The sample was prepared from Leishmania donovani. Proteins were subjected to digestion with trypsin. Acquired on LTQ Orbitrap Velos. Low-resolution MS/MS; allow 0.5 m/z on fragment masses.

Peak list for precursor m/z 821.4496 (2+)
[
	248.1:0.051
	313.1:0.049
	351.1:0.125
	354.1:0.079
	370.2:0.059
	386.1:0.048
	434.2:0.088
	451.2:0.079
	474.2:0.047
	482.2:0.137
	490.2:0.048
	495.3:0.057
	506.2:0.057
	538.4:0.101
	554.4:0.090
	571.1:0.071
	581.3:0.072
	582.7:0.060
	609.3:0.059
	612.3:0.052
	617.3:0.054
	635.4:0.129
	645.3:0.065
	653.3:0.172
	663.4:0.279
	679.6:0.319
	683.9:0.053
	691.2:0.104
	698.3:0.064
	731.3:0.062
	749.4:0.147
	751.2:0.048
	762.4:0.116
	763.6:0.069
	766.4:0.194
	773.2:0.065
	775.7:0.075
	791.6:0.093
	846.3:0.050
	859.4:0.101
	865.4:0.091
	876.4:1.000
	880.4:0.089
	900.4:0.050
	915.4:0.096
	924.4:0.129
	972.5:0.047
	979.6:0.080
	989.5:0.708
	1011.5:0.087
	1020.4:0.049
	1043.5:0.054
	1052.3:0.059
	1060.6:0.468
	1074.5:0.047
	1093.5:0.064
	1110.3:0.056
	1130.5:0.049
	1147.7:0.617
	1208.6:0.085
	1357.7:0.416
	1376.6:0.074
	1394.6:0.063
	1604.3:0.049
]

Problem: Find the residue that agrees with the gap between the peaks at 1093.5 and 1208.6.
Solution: They sit 115.1 apart, and that matches aspartate (D) (residue mass 115.0).

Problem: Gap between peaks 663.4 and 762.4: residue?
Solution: The residue matching the gap of 99.0 is valine (V), residue mass 99.1.

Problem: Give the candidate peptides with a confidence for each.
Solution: GNLPISAINVNDSVTK, probability 99%

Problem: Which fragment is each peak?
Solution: y2 (248.1), y4 (434.2), y6 (663.4), y7 (762.4), y8 (876.4), y9 (989.5), y10 (1060.6), y11 (1147.7), y13 (1357.7), y13^2 (679.6), b5 (495.3), b7 (653.3), b8 (766.4), b9 (880.4), b10 (979.6), b11 (1093.5), b12 (1208.6), b14 (1394.6), y6-H2O (645.3), y8-NH3 (859.4), y9-NH3 (972.5), y10-NH3 (1043.5), y11-NH3 (1130.5), b7-H2O (635.4), b8-NH3 (749.4), b14-H2O (1376.6), a4 (354.1), a6 (554.4), y7+i (763.6)

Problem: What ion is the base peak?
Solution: The peak at m/z 876.4 is assigned to y8, which represents the last 8 residues (NVNDSVTK), charge 1+.

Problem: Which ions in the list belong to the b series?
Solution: b5, b7, b8, b9, b10, b11, b12 and b14.

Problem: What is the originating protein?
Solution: Adenosylhomocysteinase (CGC20_27950, A0A3S7XBG7), residues 170 to 185.

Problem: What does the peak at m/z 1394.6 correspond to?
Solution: It is b14 at m/z 1394.6: the first 14 residues (GNLPISAINVNDSV), charge 1+.